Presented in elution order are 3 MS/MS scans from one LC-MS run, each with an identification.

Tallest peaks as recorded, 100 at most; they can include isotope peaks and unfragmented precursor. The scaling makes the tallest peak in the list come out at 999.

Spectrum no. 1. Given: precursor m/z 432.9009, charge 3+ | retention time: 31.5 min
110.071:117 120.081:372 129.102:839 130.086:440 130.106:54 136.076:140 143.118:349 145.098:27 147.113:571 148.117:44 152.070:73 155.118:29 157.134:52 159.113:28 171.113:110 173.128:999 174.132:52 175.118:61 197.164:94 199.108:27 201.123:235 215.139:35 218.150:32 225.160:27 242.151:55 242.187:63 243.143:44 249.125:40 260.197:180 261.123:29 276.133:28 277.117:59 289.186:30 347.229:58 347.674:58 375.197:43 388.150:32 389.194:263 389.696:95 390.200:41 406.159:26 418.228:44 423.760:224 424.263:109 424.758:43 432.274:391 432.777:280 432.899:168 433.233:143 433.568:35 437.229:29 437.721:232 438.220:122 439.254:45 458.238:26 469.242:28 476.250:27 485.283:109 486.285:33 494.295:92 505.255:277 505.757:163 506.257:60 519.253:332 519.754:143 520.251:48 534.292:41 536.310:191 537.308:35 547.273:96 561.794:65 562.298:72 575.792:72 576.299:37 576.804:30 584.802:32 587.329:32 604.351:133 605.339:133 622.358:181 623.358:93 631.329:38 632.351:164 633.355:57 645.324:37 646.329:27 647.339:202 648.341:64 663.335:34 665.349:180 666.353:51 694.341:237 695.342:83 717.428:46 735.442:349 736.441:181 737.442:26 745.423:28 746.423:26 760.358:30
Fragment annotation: y1 (147.113); y2 (260.197); b6^2+ (389.194); b7^2+ (437.721); b8^2+ (519.253); b9^2+ (575.792); y1-H2O (129.102); y1-NH3 (130.086); y2-H2O (242.187); y9-H2O^2+ (561.794); b6-NH3 (760.358); prec^3+ (432.899); Imm-F (120.081); Imm-Y (136.076); y1-H2O isotope (130.106); y1 isotope (148.117); b6^2+ isotope (389.696); b6^2+ 2nd isotope (390.200); prec^3+ isotope (433.233); prec^3+ 2nd isotope (433.568); b7^2+ isotope (438.220); b8^2+ isotope (519.754); y9-H2O^2+ isotope (562.298)
Match: RRGMFEPYLK
How sure: 90%

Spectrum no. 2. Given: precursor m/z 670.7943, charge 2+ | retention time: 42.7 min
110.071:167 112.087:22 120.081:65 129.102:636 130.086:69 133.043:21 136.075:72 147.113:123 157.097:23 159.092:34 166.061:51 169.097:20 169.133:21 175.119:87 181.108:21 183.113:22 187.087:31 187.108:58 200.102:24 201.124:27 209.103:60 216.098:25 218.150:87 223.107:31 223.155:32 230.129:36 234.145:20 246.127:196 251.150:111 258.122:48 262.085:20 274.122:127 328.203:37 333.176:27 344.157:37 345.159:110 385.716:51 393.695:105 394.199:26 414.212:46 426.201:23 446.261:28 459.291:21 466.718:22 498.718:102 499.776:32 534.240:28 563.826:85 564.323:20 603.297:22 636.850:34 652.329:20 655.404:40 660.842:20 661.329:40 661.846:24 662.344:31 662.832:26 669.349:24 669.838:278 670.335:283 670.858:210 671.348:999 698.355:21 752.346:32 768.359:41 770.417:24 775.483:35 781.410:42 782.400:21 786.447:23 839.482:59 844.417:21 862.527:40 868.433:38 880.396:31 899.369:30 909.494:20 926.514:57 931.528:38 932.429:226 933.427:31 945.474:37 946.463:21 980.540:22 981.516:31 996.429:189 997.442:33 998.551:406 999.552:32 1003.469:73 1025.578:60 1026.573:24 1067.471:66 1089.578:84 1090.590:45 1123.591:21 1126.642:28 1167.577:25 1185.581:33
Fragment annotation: y1 (175.119); y6 (752.346); y7 (899.369); y8 (996.429); y8^2+ (498.718); y9 (1067.471); y9^2+ (534.240); b2 (274.122); b3 (345.159); y5-H2O (603.297); y8-CH4SO (932.429); y8-CH4SO^2+ (466.718); y9-CH4SO (1003.469); a1 (133.043); a2 (246.127); Imm-R-NH3 (112.087); y8-CH4SO isotope (933.427)
Match: C[Carbamidomethyl]LAPM[Oxidation]MSEVMR
How sure: 95%

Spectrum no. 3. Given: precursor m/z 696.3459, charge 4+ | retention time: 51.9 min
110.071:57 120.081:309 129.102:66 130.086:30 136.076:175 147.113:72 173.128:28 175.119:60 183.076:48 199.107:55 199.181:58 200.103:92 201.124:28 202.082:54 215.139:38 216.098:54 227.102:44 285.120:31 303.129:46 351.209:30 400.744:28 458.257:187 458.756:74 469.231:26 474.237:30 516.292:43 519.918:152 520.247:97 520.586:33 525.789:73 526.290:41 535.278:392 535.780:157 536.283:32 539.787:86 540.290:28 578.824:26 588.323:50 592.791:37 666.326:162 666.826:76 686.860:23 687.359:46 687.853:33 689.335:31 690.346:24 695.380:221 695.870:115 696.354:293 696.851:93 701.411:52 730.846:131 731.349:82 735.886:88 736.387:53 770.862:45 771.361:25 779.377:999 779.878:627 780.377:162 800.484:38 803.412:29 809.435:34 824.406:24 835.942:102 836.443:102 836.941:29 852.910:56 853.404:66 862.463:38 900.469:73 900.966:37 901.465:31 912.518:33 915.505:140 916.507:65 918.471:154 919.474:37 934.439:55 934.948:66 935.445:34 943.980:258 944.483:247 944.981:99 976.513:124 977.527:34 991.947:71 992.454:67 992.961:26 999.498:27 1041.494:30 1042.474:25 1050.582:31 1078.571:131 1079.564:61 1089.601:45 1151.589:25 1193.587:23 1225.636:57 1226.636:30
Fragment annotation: y1 (175.119); y5 (516.292); y10^2+ (535.278); y11^2+ (592.791); y12^2+ (666.326); y13^2+ (730.846); y14^2+ (779.377); y14^3+ (519.918); y15^2+ (852.910); y17^2+ (991.947); y18^2+ (1041.494); b5 (588.323); b6 (701.411); b6^2+ (351.209); b7 (800.484); b7^2+ (400.744); b8 (915.505); b8^2+ (458.257); b9 (1078.571); b9^2+ (539.787); b10 (1225.636); y14-NH3^2+ (770.862); a2 (199.181); int(PE-CO) (199.107); int(AQ) (200.103); int(PE) (227.102); Imm-H (110.071); Imm-F (120.081); Imm-Y (136.076); b8^2+ isotope (458.756); y10^2+ isotope (535.780); y10^2+ 2nd isotope (536.283); b9^2+ isotope (540.290); y12^2+ isotope (666.826); y13^2+ isotope (731.349); y14-NH3^2+ isotope (771.361); y14^2+ isotope (779.878); y14^2+ 2nd isotope (780.377); b8 isotope (916.507); y17^2+ isotope (992.454); y17^2+ 2nd isotope (992.961); b10 isotope (1226.636)
Match: ILHSHLVDYFPEFDGPQRDAQAAR
How sure: 99%

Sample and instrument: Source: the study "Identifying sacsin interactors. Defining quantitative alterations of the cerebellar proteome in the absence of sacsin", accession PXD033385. Species listed for the study: Homo sapiens and Mus musculus. The study asks what sacsin, the protein lost in the neurodegenerative ataxia ARSACS, does in neurons. Endogenous sacsin was immunoprecipitated from SH-SY5Y cells differentiated into neurons, with SACS knockout cells as the negative control, to find its interactors. Label-free proteomics compared cerebella of 5-month-old Sacs knockout and wild-type mice (3 each, each injected twice). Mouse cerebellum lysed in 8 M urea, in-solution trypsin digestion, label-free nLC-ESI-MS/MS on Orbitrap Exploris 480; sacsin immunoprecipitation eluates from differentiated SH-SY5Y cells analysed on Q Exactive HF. Sample details: strain: C57BL/6; material: cerebellum; genotype: Sacs knockout; extract: whole tissue lysate (8 M urea); method: Orbitrap Exploris 480. Protease for the digest: trypsin. Fragmentation = HCD.